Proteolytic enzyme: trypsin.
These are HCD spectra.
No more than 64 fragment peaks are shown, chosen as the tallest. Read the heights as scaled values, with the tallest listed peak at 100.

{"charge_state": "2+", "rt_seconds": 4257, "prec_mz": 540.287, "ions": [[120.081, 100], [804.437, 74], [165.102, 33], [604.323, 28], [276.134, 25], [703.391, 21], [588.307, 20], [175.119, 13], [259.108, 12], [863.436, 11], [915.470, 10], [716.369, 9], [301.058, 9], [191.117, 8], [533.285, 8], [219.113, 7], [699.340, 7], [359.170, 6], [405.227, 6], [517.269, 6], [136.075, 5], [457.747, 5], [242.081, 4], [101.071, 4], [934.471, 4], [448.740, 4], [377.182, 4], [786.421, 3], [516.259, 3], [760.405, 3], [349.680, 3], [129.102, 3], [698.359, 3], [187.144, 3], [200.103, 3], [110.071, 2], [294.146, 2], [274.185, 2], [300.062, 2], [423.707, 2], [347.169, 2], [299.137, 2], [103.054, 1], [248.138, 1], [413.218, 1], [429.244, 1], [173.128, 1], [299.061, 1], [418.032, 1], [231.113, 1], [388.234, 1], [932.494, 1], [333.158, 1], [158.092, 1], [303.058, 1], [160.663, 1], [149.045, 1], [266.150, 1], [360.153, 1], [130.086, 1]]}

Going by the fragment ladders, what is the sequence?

With m/z 540.287 and charge 2+, the precursor has a neutral mass of 1078.559 Da.

In the y series, reading runs from the C-terminus and begins at water plus a proton (19.018):
y1 175.119: +156.101 = R
y2 274.185: +99.066 = V
y3 405.227: +131.042 = M
y4 533.285: +128.058 = Q
y5 604.323: +71.038 = A
y6 703.391: +99.068 = V
y7 804.437: +101.046 = T
y8 932.494: +128.057 = Q
MH+ exceeds the last y ion by 147.07, corresponding to F

Reading the b ions from the N-terminus, with a proton (1.007) as the start:
b2 276.134: +275.127 = perhaps F + Q, or K + M(+15.99) (order unknown)
b3 377.182: +101.048 = T

Peptide matched to the spectrum: FQTVAQMVR, computed mass 1078.559 Da.

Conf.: confident, 99%
Identified fragments:
- 120.081: Imm-F
- 804.437: y7
- 604.323: y5
- 276.134: b2
- 703.391: y6
- 175.119: y1
- 259.108: b2-NH3
- 915.470: y8-NH3
- 533.285: y4
- 359.170: b3-H2O
- 405.227: y3
- 457.747: y8-H2O++
- 101.071: Imm-Q
- 377.182: b3
- 786.421: y7-H2O
- 516.259: y4-NH3
- 200.103: int AQ
- 274.185: y2
- 248.138: a2
- 932.494: y8
- 158.092: y1-NH3
- 360.153: b3-NH3